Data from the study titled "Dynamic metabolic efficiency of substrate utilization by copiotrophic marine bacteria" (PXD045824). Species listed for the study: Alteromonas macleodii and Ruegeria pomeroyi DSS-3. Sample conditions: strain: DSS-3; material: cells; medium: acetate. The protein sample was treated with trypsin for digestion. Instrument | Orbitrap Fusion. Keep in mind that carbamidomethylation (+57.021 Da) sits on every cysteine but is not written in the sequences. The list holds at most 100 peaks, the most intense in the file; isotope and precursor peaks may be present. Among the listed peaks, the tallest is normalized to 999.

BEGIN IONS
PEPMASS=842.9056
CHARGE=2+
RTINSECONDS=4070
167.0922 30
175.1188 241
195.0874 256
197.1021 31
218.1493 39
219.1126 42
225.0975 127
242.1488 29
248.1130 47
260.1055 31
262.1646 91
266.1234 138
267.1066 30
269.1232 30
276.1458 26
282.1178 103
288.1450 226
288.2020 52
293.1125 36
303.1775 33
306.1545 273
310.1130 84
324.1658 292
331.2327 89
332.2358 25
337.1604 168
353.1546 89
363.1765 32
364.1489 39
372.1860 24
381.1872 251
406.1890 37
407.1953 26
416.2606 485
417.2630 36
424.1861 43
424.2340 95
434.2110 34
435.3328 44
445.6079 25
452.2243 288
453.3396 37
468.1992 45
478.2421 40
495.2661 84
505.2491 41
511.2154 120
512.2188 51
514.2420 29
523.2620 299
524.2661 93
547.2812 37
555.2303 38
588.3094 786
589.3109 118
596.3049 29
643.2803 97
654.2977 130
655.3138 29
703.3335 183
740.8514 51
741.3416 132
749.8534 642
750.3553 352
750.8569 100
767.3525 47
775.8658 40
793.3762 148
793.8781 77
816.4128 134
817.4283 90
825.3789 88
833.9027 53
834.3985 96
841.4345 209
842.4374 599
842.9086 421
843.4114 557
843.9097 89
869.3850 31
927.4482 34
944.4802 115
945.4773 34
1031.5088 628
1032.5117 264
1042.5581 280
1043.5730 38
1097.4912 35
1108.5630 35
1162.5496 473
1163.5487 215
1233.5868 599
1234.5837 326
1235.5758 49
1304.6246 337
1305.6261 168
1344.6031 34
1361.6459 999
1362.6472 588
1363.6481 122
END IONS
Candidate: VSHGAAMSQLDGDLQR
Conf.: near certain
Modified residues: none
Elemental formula: C68H113N23O25S
Calculated mass: 1683.7999 Da
Share of listed intensity explained: 78%
Backbone bonds with an ion: 14 of 15
Protein: WHEP-TRS domain-containing protein (SPO1866, Q5LSA2)
Species: Ruegeria pomeroyi
Residues whose order the peaks leave open: G12-D13
Peak identities: 167.0922 int. HG-CO; 175.1188 y1; 195.0874 int. HG; 197.1021 int. SH-CO; 225.0975 int. SH; 242.1488 int. QL; 266.1234 int. HGA; 282.1178 int. SHG; 303.1775 y2; 306.1545 b3-H2O; 324.1658 b3; 337.1604 int. HGAA; 353.1546 int. SHGA; 363.1765 b4-H2O; 381.1872 b4; 416.2606 y3; 417.2630 y3 isotope; 434.2110 b5-H2O; 452.2243 b5; 495.2661 a6; 505.2491 b6-H2O; 523.2620 b6; 524.2661 b6 isotope; 588.3094 y5; 589.3109 y5 isotope; 654.2977 b7; 703.3335 y6; 740.8514 y14-H2O²⁺; 749.8534 y14²⁺; 750.3553 y14²⁺ isotope; 750.8569 y14²⁺ 2nd isotope; 793.3762 y15²⁺; 793.8781 y15²⁺ isotope; 816.4128 y7; 833.9027 parent-H2O²⁺; 834.3985 parent-NH3²⁺; 842.9086 parent²⁺; 843.4114 parent²⁺ isotope; 843.9097 parent²⁺ 2nd isotope; 869.3850 b9; 927.4482 y8-NH3; 944.4802 y8; 945.4773 y8 isotope; 1031.5088 y9; 1032.5117 y9 isotope; 1162.5496 y10; 1163.5487 y10 isotope; 1233.5868 y11; 1234.5837 y11 isotope; 1304.6246 y12; 1305.6261 y12 isotope; 1361.6459 y13; 1362.6472 y13 isotope; 1363.6481 y13 2nd isotope